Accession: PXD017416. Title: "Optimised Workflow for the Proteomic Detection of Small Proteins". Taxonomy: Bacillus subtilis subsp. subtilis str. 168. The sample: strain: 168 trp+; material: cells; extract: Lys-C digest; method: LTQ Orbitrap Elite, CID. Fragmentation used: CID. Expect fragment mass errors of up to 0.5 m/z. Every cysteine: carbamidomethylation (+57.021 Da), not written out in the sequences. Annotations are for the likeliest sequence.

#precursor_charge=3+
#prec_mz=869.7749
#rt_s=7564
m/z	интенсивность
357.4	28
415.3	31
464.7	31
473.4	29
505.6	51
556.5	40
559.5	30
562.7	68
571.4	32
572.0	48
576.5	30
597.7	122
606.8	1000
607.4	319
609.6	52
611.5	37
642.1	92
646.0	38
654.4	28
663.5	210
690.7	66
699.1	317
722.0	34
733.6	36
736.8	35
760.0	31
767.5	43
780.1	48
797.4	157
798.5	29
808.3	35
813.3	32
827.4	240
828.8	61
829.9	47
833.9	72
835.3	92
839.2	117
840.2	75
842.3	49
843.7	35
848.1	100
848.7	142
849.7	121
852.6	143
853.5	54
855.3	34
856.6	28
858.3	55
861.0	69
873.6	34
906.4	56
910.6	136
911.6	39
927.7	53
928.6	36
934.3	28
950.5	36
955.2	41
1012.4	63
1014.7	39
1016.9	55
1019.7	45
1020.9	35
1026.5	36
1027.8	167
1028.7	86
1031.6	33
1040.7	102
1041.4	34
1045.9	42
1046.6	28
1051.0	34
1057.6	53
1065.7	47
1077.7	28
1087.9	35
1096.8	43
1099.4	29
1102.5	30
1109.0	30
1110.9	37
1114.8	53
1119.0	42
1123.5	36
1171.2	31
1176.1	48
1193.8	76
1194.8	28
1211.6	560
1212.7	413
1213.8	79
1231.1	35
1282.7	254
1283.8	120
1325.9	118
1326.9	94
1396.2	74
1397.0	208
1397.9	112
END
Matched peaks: 797.4 is y7; 910.6 is y8; 1211.6 is y11; 1282.7 is y12; 642.1 is y12^2; 357.4 is b3; 1027.8 is b9; 1325.9 is b12; 663.5 is b12^2; 699.1 is b13^2; 606.8 is b11^2 or y11^2; 798.5 is y7 isotope; 1028.7 is b9 isotope; 1283.8 is y12 isotope; 1326.9 is b12 isotope
Top candidate: [+43.0058]-ELASRNITVNAIAPGFISTDMTDK (leaning, 75%)